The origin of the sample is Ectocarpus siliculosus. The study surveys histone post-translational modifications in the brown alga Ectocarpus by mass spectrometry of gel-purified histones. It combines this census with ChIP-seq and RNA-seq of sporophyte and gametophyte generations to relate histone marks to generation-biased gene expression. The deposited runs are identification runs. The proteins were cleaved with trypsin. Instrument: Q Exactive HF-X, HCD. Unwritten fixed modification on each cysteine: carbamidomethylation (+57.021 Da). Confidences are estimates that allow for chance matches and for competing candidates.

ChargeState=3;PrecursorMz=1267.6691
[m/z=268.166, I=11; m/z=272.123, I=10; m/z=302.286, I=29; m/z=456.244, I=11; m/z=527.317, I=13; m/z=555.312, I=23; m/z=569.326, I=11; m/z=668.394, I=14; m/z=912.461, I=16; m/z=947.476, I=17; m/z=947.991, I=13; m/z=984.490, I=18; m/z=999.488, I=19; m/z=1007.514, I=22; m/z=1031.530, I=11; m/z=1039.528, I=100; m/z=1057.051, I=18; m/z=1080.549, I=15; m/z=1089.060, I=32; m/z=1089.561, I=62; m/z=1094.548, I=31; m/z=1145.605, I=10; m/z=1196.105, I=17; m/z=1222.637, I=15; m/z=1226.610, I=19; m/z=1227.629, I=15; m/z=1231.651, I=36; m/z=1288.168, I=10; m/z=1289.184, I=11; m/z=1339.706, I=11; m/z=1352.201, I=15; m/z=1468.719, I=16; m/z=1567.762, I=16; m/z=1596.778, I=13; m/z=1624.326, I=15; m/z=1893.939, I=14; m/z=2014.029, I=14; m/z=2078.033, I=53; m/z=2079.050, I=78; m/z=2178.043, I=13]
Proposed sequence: VGDLGLLEDSVQIATIVPSPTVEASSKPIYM(ox)QTTPK (confidence 0.90)
Chemical formula: C168H278N40O57S
Precursor mass error: +1.3 ppm
Share of listed intensity explained: 79%
Bonds covered: 16 of 35
Protein: Peptidase S1 and S6, chymotrypsin/Hap (Esi_0158_0056, D8LG95)
Precursor neutral mass: 3799.985 Da
Assignments: 1094.548 = y9+, 1222.637 = y10+, 1596.778 = y14+, 1893.939 = y17+, 947.476 = y17++, 2078.033 = y19+, 1039.528 = y19++, 1089.060 = y20++, 1145.605 = y21++, 1196.105 = y22++, 1231.651 = y23++, 1288.168 = y24++, 1352.201 = y25++, 272.123 = b3+, 555.312 = b6+, 668.394 = b7+, 912.461 = b9+, 999.488 = b10+, 1226.610 = b12+, 1339.706 = b13+, 2014.029 = y19-CH4SO+, 1007.514 = y19-CH4SO++, 1057.051 = y20-CH4SO++, 1080.549 = b11-H2O+, 527.317 = a6+, 1089.561 = y20++ M+1, 2079.050 = y19+ M+1